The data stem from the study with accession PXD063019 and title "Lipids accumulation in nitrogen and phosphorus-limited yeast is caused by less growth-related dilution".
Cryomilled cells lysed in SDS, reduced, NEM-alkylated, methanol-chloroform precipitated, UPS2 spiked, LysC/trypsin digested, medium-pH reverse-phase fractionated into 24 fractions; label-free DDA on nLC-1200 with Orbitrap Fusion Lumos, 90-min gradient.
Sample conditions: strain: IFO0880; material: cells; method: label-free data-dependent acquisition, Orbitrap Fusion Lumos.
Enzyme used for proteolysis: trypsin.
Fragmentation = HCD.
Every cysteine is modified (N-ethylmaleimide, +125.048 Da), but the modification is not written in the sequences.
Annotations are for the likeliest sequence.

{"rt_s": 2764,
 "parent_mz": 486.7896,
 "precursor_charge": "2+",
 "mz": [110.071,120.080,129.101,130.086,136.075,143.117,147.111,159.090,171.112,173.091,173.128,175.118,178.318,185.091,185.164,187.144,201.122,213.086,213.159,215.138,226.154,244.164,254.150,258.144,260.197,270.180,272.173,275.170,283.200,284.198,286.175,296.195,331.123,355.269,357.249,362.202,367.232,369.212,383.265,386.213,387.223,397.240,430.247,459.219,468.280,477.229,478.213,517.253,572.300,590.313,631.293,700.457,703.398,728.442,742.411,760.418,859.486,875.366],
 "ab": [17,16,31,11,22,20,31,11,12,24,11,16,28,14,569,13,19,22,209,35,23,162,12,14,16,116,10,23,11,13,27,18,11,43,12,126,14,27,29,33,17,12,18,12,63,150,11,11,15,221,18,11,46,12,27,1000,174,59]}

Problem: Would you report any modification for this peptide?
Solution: Negative.

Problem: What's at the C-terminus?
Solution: Lysine, i.e. K.

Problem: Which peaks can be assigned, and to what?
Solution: 147.111 y1; 275.170 y2; 362.202 y3; 477.229 y4; 590.313 y5; 703.398 y6; 760.418 y7; 859.486 y8; 430.247 y8^2; 213.159 b2; 270.180 b3; 383.265 b4; 129.101 y1-H2O; 130.086 y1-NH3; 258.144 y2-NH3; 459.219 y4-H2O; 572.300 y5-H2O; 742.411 y7-H2O; 185.164 a2; 355.269 a4; 143.117 int. GI-CO; 171.112 int. GI; 284.198 int. GIL; 331.123 int. DSQ

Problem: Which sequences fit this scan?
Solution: IVGILDSQK
Posterior probability: 99%

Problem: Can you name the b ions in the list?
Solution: b2, b3 and b4.